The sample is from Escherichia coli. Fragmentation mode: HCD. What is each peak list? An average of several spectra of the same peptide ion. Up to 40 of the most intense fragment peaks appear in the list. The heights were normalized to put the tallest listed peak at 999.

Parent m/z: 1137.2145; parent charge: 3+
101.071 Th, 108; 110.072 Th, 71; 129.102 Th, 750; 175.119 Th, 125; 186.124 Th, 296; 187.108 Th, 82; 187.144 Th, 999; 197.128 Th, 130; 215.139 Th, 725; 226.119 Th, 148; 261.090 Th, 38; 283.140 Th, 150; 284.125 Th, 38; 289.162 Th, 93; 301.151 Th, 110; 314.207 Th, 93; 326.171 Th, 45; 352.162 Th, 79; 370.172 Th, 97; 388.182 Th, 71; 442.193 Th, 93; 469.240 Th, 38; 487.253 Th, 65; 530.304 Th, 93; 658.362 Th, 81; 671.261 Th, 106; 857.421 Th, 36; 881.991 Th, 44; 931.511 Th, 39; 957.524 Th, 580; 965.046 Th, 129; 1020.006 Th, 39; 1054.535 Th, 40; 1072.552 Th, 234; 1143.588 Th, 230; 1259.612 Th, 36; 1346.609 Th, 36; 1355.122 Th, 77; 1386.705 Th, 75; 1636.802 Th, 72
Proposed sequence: TIVSDGKPQTDNDTGMISYKDAN[Deamidated]GNKQQINR
Chance of being right: 90%
Not ruled out: -
Modifications: deamidation on N23
Chemical formula: C140H229N43O54S
Theoretical neutral mass: 3408.6216 Da
Share of listed intensity explained: 73%
From protein: Uncharacterized lipoprotein YgdI (ygdI, P65292)
Protein positions: 34-64
Species: Escherichia coli
Assigned peaks:
m/z 187.144: a2
m/z 215.139: b2
m/z 957.524: y8
m/z 186.124: internal GK
m/z 1072.552: y9
m/z 1143.588: y10
m/z 226.119: internal PQ
m/z 197.128: b2-H2O
m/z 175.119: y1
m/z 301.151: internal DGK
m/z 101.071: imm(Q)
m/z 671.261: internal PQTDND
m/z 289.162: y2
m/z 314.207: b3
m/z 530.304: y4
m/z 442.193: internal PQTD
m/z 187.108: internal VS
m/z 658.362: y5
m/z 1355.122: y24²⁺
m/z 1386.705: y12
m/z 1636.802: y14
m/z 388.182: internal SDGK
m/z 1020.006: y18²⁺
m/z 1346.609: y24-NH3²⁺